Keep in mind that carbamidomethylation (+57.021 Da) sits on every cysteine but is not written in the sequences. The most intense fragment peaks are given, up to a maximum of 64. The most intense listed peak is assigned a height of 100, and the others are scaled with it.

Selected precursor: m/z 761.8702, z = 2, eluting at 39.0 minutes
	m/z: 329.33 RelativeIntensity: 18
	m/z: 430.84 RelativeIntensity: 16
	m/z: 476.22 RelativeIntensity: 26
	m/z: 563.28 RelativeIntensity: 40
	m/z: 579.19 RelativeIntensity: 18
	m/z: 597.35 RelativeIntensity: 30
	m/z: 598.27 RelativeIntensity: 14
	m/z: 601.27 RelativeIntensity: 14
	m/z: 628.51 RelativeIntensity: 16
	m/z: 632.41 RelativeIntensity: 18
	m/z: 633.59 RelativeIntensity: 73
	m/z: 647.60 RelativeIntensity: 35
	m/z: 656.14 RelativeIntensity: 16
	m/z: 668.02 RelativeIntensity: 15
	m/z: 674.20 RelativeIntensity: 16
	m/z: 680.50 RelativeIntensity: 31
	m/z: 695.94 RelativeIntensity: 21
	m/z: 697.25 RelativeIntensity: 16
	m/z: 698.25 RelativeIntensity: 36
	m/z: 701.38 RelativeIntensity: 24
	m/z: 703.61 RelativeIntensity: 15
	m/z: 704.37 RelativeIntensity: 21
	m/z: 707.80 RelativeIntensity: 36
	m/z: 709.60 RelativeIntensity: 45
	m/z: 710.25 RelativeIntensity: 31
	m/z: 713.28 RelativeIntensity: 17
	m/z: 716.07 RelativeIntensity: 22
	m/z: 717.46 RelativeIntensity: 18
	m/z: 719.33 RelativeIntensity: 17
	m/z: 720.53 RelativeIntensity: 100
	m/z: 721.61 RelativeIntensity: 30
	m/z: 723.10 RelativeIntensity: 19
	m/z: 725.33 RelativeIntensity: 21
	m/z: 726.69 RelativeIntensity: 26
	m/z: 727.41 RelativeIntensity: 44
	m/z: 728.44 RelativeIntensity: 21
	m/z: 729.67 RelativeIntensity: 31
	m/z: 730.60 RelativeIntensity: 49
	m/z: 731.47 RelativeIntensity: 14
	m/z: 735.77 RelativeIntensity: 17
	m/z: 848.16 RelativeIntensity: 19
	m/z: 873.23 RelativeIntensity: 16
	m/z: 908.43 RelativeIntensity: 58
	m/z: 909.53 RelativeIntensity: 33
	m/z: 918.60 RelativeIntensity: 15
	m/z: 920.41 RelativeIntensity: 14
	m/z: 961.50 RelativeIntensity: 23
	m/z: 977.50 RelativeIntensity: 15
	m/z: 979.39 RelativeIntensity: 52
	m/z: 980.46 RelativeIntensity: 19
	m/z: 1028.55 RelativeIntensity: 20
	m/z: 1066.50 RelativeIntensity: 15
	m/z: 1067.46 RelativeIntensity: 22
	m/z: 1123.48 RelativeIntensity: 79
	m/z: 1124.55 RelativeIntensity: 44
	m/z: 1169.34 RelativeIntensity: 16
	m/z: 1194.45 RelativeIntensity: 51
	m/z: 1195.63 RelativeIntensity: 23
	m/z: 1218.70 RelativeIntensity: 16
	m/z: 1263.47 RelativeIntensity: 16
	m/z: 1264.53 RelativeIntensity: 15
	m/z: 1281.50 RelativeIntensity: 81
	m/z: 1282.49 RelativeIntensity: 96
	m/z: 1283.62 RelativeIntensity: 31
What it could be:
* LQSAGSAM(ox)PTSSSFK(+8)	0.98
Share of listed intensity explained: 28%; Bonds covered: 8 of 14; From protein: Centrosomal protein of 170 kDa (CEP170, Q5SW79); Position in protein: 1268-1282; Neutral mass: 1521.726 Da
Labelled peaks: 476.22 -> y4 | 563.28 -> y5 | 908.43 -> y8 | 979.39 -> y9 | 1066.50 -> y10 | 1123.48 -> y11 | 1194.45 -> y12 | 1281.50 -> y13 | 909.53 -> y8 M+1 | 980.46 -> y9 M+1 | 1124.55 -> y11 M+1 | 1195.63 -> y12 M+1

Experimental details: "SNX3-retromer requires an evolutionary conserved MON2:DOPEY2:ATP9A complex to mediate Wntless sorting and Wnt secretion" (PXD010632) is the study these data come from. Source species: Homo sapiens. Experimental condition: strain: RPE-1; material: cell lysate; extract: GFP nanotrap immunoprecipitation; silac channels: GFP (light), GFP-SNX3 (medium), GFP-SNX12 (heavy). enzyme=trypsin. Acquired on LTQ Orbitrap Velos with CID. Expect fragment mass errors of up to 0.5 m/z.